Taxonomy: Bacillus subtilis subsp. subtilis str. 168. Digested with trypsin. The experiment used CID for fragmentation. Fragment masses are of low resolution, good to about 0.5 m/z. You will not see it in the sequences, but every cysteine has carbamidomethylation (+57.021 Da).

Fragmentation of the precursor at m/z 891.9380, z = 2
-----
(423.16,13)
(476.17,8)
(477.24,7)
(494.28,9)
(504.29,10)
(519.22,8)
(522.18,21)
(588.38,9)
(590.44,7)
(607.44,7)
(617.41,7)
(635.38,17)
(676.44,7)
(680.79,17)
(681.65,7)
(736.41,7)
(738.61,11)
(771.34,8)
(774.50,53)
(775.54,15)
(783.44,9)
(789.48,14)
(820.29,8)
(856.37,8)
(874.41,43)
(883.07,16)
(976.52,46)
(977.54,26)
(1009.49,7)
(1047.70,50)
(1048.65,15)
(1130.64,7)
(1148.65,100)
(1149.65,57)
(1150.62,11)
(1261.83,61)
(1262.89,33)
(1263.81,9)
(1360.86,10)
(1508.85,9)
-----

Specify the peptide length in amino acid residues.
The peptide has 17 residues.

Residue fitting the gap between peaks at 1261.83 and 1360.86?
The distance between the peaks is 99.03, which fits the residue mass of valine (V), 99.07.

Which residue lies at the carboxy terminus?
Lysine, i.e. K.

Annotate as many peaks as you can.
ion	m/z
y5	588.38
y7 +GE	774.50
y9 +SD	976.52
y10 +A	1047.70
y11 +T	1148.65
y12 +I	1261.83
y13 +V	1360.86
y13 2+	680.79
y14 2+ +D	738.61
y15 2+ +Y	820.29
b4	423.16
b5 +V	522.18
b6 +I	635.38
b7 +T	736.41
b10 +ASD	1009.49
b15	1508.85
y11-H2O	1130.64
b5-H2O	504.29
b6-H2O	617.41
b8-H2O	789.48
a5	494.28
a6	607.44
p-H2O 2+	883.07
y7 isotope	775.54
y9 isotope	977.54
y10 isotope	1048.65
y11 isotope	1149.65
y12 isotope	1262.89

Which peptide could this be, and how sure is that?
{"SGYDVITASDGEEALKK": 0.99}

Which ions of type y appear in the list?
y5, y7, y9, y10, y11, y12, y13, y14 and y15.

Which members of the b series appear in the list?
b4, b5, b6, b7, b10 and b15.